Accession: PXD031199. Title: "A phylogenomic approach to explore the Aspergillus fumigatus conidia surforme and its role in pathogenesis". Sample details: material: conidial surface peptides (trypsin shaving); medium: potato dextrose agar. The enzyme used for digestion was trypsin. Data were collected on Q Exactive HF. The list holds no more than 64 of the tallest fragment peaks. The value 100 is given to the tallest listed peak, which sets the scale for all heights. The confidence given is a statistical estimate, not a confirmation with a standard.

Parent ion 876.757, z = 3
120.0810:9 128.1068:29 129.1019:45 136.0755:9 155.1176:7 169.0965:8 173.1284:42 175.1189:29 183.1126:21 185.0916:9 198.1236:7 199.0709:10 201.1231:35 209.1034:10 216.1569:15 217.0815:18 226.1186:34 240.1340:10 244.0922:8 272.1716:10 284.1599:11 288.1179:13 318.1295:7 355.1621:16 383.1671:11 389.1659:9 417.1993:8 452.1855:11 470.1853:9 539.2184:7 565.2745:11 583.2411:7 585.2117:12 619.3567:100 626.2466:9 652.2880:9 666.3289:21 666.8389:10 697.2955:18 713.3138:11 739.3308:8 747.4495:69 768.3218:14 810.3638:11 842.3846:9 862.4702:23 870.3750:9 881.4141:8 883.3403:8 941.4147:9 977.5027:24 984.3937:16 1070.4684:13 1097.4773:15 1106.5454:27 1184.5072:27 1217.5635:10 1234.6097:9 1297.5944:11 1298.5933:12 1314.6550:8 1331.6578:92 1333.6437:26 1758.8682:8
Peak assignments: {"175.1189": "y1 +R", "619.3567": "y5", "747.4495": "y6 +K", "862.4702": "y7 +D", "977.5027": "y8 +D", "1106.5454": "y9 +E", "1234.6097": "y10 +Q", "1331.6578": "y11 +P", "666.3289": "y11++", "1758.8682": "y15", "201.1231": "b2 +VT", "417.1993": "b4 +TD", "941.4147": "b10", "1070.4684": "b11 +E", "1184.5072": "b12 +N", "1297.5944": "b13 +I", "1217.5635": "y10-NH3", "1314.6550": "y11-NH3", "183.1126": "b2-H2O", "284.1599": "b3-H2O", "173.1284": "a2", "198.1236": "int PQ-CO", "199.0709": "int TD-H2O", "209.1034": "int HA", "217.0815": "int TD", "226.1186": "int PQ", "244.0922": "int EN", "288.1179": "int TDA", "318.1295": "int TTD", "355.1621": "int PQE", "383.1671": "int ASSH", "389.1659": "int TTDA", "452.1855": "int HAEN", "470.1853": "int PQED", "585.2117": "int PQEDD", "713.3138": "int PQEDDK", "120.0810": "imm F", "1298.5933": "b13 iso1"}
Possible sequences: {"VTTDAASSHAENIPQEDDKPFTVR": "near certain"}
Modifications: none
Formula: C111H174N32O42
Monoisotopic mass: 2627.2463 Da
Order not fixed by the main ion series: V1-T2, T3-D4, A5-H9, P20-V23